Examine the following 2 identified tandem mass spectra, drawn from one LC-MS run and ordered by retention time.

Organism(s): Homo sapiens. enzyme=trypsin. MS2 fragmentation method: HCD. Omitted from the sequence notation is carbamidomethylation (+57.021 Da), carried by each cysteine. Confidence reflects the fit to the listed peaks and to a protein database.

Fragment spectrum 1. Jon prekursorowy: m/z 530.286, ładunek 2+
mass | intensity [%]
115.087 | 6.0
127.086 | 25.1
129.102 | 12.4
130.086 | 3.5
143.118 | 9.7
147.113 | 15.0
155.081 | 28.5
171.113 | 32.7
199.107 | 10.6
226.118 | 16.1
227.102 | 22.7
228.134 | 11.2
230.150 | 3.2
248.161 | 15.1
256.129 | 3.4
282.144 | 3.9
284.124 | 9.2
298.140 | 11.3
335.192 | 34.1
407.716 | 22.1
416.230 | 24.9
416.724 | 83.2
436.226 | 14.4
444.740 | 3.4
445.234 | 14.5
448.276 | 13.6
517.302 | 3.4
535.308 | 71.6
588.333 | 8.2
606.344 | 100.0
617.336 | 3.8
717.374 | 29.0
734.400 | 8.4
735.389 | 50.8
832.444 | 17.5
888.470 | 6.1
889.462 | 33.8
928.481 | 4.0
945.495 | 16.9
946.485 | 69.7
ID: LGGPQ[Deamidated]ASLSTK, probability 0.99
Mods: deamidation on Q5 | Monoisotopic mass: 1058.5608 Da | Matched intensity: 88% | Backbone bonds with an ion: 10 of 10 | Residues whose order the peaks leave open: none
Annotated peaks: {"606.344": "y6", "416.724": "y8(2+)", "535.308": "y5", "946.485": "y10", "735.389": "y7", "335.192": "y3", "889.462": "y9", "171.113": "b2", "717.374": "y7-H2O", "155.081": "internal GP", "127.086": "internal GP-CO", "227.102": "internal PQ[Deamidated]", "407.716": "y8-H2O(2+)", "832.444": "y8", "248.161": "y2", "147.113": "y1", "445.234": "y9(2+)", "448.276": "y4", "129.102": "y1-H2O", "298.140": "internal PQ[Deamidated]A", "228.134": "b3", "199.107": "internal PQ[Deamidated]-CO", "143.118": "a2", "284.124": "internal GPQ[Deamidated]", "588.333": "y6-H2O", "928.481": "y10-H2O", "130.086": "y1-NH3", "517.302": "y5-H2O", "230.150": "y2-H2O"}

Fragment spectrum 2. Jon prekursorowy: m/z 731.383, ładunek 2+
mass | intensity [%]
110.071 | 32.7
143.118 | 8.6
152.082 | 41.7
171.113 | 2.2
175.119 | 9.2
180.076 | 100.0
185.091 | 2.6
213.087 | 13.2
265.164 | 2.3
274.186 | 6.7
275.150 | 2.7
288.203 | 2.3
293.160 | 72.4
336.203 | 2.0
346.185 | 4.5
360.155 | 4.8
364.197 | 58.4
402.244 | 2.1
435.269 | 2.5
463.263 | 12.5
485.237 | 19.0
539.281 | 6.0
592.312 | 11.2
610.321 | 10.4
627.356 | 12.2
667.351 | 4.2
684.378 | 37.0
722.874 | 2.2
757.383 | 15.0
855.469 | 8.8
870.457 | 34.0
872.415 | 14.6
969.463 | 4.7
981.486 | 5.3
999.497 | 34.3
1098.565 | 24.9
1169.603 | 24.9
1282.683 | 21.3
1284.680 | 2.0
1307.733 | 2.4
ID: [Acetyl]-HLAVEWGPQNIR, probability 0.99
Mods: acetylation on the N-terminus | Monoisotopic mass: 1460.7524 Da | Matched intensity: 84% | Backbone bonds with an ion: 10 of 11 | Residues whose order the peaks leave open: P8-Q9
Annotated peaks: {"180.076": "b1", "293.160": "b2", "364.197": "b3", "152.082": "a1", "684.378": "y6", "999.497": "y8", "870.457": "y7", "110.071": "imm. H", "1098.565": "y9", "1169.603": "y10", "1282.683": "y11", "463.263": "b4", "627.356": "y5", "592.312": "b5", "175.119": "y1", "143.118": "internal AV-CO", "981.486": "y8-H2O", "346.185": "b3-H2O", "667.351": "y6-NH3", "275.150": "b2-H2O", "435.269": "a4", "265.164": "a2", "288.203": "y2", "722.874": "prec-NH3(2+)", "171.113": "internal AV", "402.244": "y3", "336.203": "a3"}